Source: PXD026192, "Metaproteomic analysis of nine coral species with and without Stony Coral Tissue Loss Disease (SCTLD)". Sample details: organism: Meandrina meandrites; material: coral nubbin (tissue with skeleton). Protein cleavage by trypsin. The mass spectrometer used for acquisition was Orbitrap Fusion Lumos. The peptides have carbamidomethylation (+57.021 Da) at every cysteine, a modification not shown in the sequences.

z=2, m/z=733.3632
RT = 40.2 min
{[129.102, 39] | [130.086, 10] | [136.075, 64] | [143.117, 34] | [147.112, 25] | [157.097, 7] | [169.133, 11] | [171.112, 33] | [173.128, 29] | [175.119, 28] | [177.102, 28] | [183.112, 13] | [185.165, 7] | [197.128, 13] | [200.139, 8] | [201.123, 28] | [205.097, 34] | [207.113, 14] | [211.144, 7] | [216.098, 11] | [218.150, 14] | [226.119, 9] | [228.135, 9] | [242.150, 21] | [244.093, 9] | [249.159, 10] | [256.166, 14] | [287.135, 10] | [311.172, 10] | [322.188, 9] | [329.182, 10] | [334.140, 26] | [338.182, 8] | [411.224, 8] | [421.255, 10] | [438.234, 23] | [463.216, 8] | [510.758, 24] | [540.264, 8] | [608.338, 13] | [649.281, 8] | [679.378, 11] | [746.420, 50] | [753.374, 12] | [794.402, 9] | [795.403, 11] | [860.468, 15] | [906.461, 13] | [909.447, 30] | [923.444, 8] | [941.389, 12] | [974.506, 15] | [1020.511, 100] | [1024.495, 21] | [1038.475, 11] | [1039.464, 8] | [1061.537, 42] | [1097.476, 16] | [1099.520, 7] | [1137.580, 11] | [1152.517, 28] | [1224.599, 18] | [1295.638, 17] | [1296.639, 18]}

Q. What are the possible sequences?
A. LSINEDN[Deamidated]AGIGYAK
Certainty: 0.98

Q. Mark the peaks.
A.
* 147.112 = y(1)
* 218.150 = y(2)
* 438.234 = y(4)
* 608.338 = y(6)
* 679.378 = y(7)
* 794.402 = y(8)
* 1038.475 = y(10)
* 1152.517 = y(11)
* 201.123 = b(2)
* 129.102 = y(1)-H2O
* 130.086 = y(1)-NH3
* 200.139 = y(2)-H2O
* 183.112 = b(2)-H2O
* 411.224 = b(4)-NH3
* 540.264 = b(5)-NH3
* 173.128 = a(2)
* 228.135 = internal-GIG
* 242.150 = internal-AGI
* 244.093 = internal-N[Deamidated]AG
* 136.075 = imm(Y)

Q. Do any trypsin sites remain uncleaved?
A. No site was missed.

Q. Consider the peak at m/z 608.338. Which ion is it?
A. m/z 608.338 = y(6); the last 6 residues (GIGYAK), charge 1+.

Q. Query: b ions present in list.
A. b2.